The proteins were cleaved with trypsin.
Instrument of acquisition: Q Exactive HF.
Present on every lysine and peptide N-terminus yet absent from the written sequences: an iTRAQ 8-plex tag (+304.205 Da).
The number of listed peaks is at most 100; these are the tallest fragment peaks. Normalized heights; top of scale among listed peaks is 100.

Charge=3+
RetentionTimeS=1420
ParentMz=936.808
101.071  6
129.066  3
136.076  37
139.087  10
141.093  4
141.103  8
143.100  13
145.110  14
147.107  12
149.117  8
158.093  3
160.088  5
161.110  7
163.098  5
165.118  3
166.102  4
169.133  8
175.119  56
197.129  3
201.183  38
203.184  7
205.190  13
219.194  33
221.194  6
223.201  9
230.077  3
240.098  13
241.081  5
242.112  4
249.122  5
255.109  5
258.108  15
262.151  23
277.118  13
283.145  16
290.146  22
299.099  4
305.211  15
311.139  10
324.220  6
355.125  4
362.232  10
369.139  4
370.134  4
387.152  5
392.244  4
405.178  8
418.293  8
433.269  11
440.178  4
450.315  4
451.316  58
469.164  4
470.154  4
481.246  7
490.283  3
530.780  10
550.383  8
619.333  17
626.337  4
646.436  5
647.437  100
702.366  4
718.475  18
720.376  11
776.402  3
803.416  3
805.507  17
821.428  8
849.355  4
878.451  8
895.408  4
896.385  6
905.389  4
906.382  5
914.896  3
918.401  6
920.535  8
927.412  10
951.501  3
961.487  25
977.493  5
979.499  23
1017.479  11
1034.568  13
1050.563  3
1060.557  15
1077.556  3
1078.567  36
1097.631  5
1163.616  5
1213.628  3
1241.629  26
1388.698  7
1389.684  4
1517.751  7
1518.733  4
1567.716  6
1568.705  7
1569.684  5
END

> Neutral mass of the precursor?
Using (m/z − 1.00728) × 3, the mass is 2807.402 Da.

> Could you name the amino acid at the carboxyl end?
Lysine, K.

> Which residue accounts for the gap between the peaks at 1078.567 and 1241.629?
The interval measures 163.062 and matches tyrosine (Y), residue mass 163.063.

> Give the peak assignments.
451.316 -> y1 +K, 550.383 -> y2 +V, 647.437 -> y3 +P, 324.220 -> y3^2+, 718.475 -> y4 +A, 805.507 -> y5 +S, 920.535 -> y6 +D, 1034.568 -> y7 +N, 1163.616 -> y8 +E, 362.232 -> b1 +G, 433.269 -> b2 +A, 619.333 -> b4 +GE, 720.376 -> b5 +T, 821.428 -> b6 +T, 878.451 -> b7 +G, 979.499 -> b8 +T, 1078.567 -> b9 +V, 1241.629 -> b10 +Y, 1388.698 -> b11 +F, 1517.751 -> b12 +E, 702.366 -> b5-H2O, 803.416 -> b6-H2O, 961.487 -> b8-H2O, 1060.557 -> b9-H2O, 951.501 -> a8, 1050.563 -> a9, 1213.628 -> a10, 129.066 -> int AG, 169.133 -> int PV-CO, 197.129 -> int PV, 230.077 -> int ND, 240.098 -> int EQ-H2O, 249.122 -> int FE-CO, 258.108 -> int EQ, 277.118 -> int FE, 283.145 -> int YF-CO, 311.139 -> int YF, 369.139 -> int EQE-H2O, 387.152 -> int EQE, 405.178 -> int FEQ, 440.178 -> int YFE, 101.071 -> Imm-Q, 136.076 -> Imm-Y, 305.211 -> whole tag

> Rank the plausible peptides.
GAGETTGTVYFEQENDSAPVK
Assignment confidence: very strong
Other contenders: none

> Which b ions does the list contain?
b1, b2, b4, b5, b6, b7, b8, b9, b10, b11 and b12.